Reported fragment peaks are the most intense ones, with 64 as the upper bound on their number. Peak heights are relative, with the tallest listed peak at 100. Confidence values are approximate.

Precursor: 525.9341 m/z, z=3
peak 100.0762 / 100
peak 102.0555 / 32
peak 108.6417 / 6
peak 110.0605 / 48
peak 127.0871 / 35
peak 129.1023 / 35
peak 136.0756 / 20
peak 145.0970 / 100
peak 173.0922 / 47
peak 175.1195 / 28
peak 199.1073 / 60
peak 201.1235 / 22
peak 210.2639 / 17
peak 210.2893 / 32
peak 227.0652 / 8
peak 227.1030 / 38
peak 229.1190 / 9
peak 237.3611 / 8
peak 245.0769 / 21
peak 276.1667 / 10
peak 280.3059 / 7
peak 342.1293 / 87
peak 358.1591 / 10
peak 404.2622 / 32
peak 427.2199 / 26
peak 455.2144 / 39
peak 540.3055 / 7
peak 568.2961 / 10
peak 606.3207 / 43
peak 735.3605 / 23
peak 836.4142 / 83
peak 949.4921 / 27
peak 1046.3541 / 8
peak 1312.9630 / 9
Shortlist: {"ATPEDIITESDKTR": "99%"}
Calculated monoisotopic mass: 1574.7788 Da; Bond coverage: 8 of 13; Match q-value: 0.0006; From protein: Translation initiation factor IF-2 (infB, Q0K9B9); Position in protein: 32-45; Stretches of unproven order: A1-T2, P3-I6, S10-D11
Ion assignments: 102.0555 [immonium E], 145.0970 [a2], 173.0922 [b2], 175.1195 [y1], 276.1667 [y2], 342.1293 [int(PED)], 358.1591 [int(EDI)], 404.2622 [y3], 455.2144 [int(PEDI)], 568.2961 [int(PEDII)], 606.3207 [y5], 735.3605 [y6], 836.4142 [y7], 949.4921 [y8]

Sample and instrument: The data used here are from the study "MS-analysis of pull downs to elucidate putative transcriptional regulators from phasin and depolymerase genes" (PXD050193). The origin of the sample is Cupriavidus necator H16. Experimental condition: strain: Re2058/pCB113 (derived from H16); material: promoter pull-down eluate from crude protein extract; medium: mineral salts medium with canola oil and urea; treatment: promoter DNA pull-down. Proteins were proteolysed with trypsin. MS instrument: Q Exactive HF. Fragment peaks have been charge-reduced to 1+ wherever their charge could be determined.